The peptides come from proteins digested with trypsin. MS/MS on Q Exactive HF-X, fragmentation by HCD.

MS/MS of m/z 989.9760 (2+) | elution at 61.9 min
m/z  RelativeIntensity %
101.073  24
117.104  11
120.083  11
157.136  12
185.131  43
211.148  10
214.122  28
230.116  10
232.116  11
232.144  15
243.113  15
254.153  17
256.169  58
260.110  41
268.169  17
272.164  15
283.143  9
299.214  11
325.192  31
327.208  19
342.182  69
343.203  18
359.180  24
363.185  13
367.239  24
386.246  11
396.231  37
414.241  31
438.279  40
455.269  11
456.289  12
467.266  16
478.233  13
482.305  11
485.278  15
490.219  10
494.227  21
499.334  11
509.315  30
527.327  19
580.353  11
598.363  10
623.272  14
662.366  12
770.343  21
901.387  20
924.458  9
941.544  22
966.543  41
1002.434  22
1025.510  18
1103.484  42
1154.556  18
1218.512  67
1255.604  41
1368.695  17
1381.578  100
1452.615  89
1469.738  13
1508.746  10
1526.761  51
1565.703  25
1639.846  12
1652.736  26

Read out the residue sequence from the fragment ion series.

At charge 2+, a precursor m/z of 989.9760 gives a neutral mass of 1977.937 Da.

y ions in order from the C-terminus, measured from water plus a proton (19.018):
y2 232.144: +213.126 = possibly G + R, or N + V (order not shown)
y3 363.185: +131.041 = M
y4 494.227: +131.042 = M
y5 623.272: +129.045 = E
y6 770.343: +147.071 = F
y7 901.387: +131.044 = M
y8 1002.434: +101.047 = T
y9 1103.484: +101.050 = T
y10 1218.512: +115.028 = D
y11 1381.578: +163.066 = Y
y12 1452.615: +71.037 = A
y13 1565.703: +113.088 = L/I
y14 1652.736: +87.033 = S
Spacing between the final y ion and MH+: 326.21 = a stretch of undetermined residues

b series from the N-terminal end, starting value H+ (1.007):
b2 185.131: +184.124 = possibly A + L/I (order not shown)
b3 256.169: +71.038 = A
b4 327.208: +71.039 = A
b5 414.241: +87.033 = S
b6 527.327: +113.086 = L/I
b7 598.363: +71.036 = A

Combined: [184.124 Da]AASLAYDTTMFEMM[213.126 Da]. These steps give only the mass of each gap. Leu and Ile weigh the same, so both are written L.

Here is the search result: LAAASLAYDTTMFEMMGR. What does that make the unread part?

184.124: LA, 184.121 by calculation
213.126: GR, 213.123 by calculation
Peptide mass: 1977.900 Da (calculated).

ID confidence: very strong
Explained peaks: 1381.578 = y11; 1452.615 = y12; 1218.512 = y10; 256.169 = b3; 185.131 = b2; 1103.484 = y9; 396.231 = b5-H2O; 414.241 = b5; 509.315 = b6-H2O; 214.122 = int(AAA); 1652.736 = y14; 1565.703 = y13; 1002.434 = y8; 494.227 = y4; 770.343 = y6; 901.387 = y7; 527.327 = b6; 327.208 = b4; 343.203 = int(AASL); 254.153 = int(ASL-H2O); 232.144 = y2; 272.164 = int(ASL); 623.272 = y5; 363.185 = y3; 157.136 = a2; 386.246 = a5; 580.353 = b7-H2O; 120.083 = immonium F; 299.214 = a4; 499.334 = a6; 598.363 = b7; 230.116 = int(AAS)